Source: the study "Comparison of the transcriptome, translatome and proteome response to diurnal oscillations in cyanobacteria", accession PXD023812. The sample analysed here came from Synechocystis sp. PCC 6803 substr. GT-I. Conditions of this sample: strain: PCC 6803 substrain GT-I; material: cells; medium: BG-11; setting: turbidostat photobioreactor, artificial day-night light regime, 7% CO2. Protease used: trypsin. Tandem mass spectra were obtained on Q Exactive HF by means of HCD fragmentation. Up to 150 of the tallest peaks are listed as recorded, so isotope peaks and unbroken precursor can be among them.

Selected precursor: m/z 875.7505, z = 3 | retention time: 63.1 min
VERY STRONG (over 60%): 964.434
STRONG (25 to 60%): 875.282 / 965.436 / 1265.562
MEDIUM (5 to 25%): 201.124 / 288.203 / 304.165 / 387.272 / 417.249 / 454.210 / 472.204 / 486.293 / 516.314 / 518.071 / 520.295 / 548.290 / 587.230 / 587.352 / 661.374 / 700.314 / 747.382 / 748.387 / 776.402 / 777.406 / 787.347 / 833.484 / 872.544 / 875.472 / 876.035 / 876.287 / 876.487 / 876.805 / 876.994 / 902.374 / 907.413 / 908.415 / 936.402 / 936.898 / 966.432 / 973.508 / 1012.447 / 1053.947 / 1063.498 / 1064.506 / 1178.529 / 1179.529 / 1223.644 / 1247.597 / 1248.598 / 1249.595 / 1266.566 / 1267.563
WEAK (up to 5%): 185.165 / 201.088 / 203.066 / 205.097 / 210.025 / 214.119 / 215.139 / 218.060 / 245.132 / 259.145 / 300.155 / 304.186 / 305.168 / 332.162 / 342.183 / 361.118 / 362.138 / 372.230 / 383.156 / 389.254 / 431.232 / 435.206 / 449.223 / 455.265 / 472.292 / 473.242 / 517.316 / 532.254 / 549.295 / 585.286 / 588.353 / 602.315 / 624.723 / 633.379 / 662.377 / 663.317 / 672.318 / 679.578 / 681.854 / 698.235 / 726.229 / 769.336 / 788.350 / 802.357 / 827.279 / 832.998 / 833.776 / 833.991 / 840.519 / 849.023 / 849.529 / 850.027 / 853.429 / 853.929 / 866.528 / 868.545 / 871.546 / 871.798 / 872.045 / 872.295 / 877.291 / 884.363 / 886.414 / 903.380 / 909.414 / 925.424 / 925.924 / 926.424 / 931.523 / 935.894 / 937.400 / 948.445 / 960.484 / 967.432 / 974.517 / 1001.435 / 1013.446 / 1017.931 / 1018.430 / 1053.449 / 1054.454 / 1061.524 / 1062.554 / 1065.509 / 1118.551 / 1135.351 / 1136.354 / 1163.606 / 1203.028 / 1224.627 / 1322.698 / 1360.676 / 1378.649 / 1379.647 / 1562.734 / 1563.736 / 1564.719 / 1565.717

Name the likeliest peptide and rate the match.
  FGVLMIDPSTGEISDVGC[Carbamidomethyl]C[Carbamidomethyl]AEVLR (prob. 0.99)

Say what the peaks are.
  201.088 int. AE
  201.124 int. IS
  203.066 int. SD
  205.097 b2
  218.060 int. GC[Carbamidomethyl]
  245.132 int. LM
  288.203 y2
  300.155 int. GEI
  304.165 b3
  305.168 b3+i
  361.118 int. C[Carbamidomethyl]AE
  387.272 y3
  389.254 a4
  417.249 b4
  454.210 y7^2
  472.204 int. PSTGE
  473.242 int. LMID
  516.314 y4
  517.316 y4+i
  520.295 a5
  532.254 y9^2
  548.290 b5
  549.295 b5+i
  585.286 int. PSTGEI
  587.352 y5
  588.353 y5+i
  633.379 a6
  661.374 b6
  662.377 b6+i
  747.382 y6
  748.387 y6+i
  776.402 b7
  777.406 b7+i
  907.413 y7
  908.415 y7+i
  909.414 y7+2i
  925.424 y17^2
  925.924 y17^2+i
  926.424 y17^2+2i
  960.484 b9
  964.434 y8
  965.436 y8+i
  966.432 y8+2i
  967.432 y8+3i
  1061.524 b10
  1063.498 y9
  1064.506 y9+i
  1065.509 y9+2i
  1118.551 b11
  1178.529 y10
  1179.529 y10+i
  1247.597 b12
  1248.598 b12+i
  1249.595 b12+2i
  1265.562 y11
  1266.566 y11+i
  1267.563 y11+2i
  1360.676 b13
  1378.649 y12
  1379.647 y12+i
  1562.734 b15
  1563.736 b15+i
  1564.719 y14
  1565.717 y14+i

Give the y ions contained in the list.
y2, y3, y4, y5, y6, y7, y8, y9, y10, y11, y12, y14 and y17.